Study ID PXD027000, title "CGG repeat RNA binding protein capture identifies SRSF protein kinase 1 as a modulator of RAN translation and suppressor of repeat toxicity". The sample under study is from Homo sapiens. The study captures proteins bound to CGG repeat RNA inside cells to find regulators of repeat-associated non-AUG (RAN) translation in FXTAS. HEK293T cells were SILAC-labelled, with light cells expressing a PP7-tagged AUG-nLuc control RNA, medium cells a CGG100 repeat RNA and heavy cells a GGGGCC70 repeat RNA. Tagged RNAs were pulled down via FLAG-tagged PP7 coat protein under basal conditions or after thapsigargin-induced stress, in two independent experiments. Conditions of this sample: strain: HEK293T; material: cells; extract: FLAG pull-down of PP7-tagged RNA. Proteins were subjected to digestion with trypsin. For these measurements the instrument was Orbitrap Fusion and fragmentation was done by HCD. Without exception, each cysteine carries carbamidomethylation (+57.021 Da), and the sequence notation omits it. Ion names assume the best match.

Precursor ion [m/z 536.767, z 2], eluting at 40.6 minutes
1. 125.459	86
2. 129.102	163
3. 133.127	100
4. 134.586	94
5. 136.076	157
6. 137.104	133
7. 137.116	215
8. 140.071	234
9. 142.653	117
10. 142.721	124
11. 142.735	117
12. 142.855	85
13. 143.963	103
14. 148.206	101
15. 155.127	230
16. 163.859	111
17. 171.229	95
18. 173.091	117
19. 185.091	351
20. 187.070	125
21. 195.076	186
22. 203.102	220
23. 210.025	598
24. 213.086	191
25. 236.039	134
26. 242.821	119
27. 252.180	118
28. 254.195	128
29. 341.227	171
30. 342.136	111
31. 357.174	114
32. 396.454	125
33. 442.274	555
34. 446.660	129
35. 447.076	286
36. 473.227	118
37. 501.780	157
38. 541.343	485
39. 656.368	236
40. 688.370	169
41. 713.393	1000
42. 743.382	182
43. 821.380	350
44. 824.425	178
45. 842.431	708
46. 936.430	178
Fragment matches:
137.12  y1-H2O+
155.13  y1+
187.07  int. EG
203.10  a2+
213.09  b2-H2O+
254.20  y2+
341.23  y3+
442.27  y4+
541.34  y5+
656.37  y6+
713.39  y7+
824.43  y8-H2O+
842.43  y8+
Ranking:
1. ETEGDVTSVK(+8) (99%)
Molecular formula: C37[13C]6H73N9[15N]2O20 | Monoisotopic mass: 1071.5175 Da | Share of listed intensity explained: 45% | Cleavages seen: 8 of 9 | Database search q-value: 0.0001 | Protein: T-complex protein 1 subunit theta (CCT8, P50990) | Protein positions: 226-235 | Neutral mass: 1071.519 Da